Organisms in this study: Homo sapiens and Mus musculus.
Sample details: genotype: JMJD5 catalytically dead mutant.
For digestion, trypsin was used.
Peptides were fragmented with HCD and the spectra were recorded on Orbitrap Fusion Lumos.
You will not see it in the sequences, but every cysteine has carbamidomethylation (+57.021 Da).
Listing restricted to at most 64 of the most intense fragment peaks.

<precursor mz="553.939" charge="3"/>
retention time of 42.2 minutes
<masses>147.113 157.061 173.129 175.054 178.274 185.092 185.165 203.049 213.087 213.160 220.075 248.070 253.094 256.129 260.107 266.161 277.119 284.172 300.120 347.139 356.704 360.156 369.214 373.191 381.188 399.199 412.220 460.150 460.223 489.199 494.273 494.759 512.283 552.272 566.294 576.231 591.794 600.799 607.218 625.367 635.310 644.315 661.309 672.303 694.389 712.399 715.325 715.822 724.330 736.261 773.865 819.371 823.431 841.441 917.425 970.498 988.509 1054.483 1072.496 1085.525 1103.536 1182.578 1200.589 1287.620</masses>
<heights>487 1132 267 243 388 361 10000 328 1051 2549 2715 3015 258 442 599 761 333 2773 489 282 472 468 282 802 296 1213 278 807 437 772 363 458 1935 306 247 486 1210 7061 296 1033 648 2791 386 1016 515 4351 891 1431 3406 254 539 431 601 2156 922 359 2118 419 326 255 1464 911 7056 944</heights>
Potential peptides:
1. LVCSPDFESLLDHK (0.99)
Modifications: only the fixed ones
Elemental formula: C73H114N18O24S
Intensity explained: 93%
Bond coverage: 13 of 13
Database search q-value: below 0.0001
Neutral mass: 1658.795 Da
Residues whose order the peaks leave open: none
Peak labels:
147.11	y1
284.17	y2
399.20	y3
512.28	y4
625.37	y5
712.40	y6
356.70	y6++
841.44	y7
988.51	y8
494.76	y8++
1103.54	y9
552.27	y9++
1200.59	y10
600.80	y10++
1287.62	y11
644.32	y11++
724.33	y12++
773.87	y13++
213.16	b2
373.19	b3
460.22	b4
672.30	b6
819.37	b7
266.16	y2-H2O
381.19	y3-H2O
494.27	y4-H2O
694.39	y6-H2O
823.43	y7-H2O
412.22	y7-H2O++
970.50	y8-H2O
1085.53	y9-H2O
1182.58	y10-H2O
591.79	y10-H2O++
635.31	y11-H2O++
715.33	y12-H2O++
715.82	y12-NH3++
185.17	a2
185.09	internal SP
213.09	internal PD
220.08	internal CS-CO
248.07	internal CS
253.09	internal DH
260.11	internal VC
277.12	internal FE
300.12	internal SPD
347.14	internal VCS
360.16	internal PDF
460.15	internal CSPD
489.20	internal PDFE
576.23	internal PDFES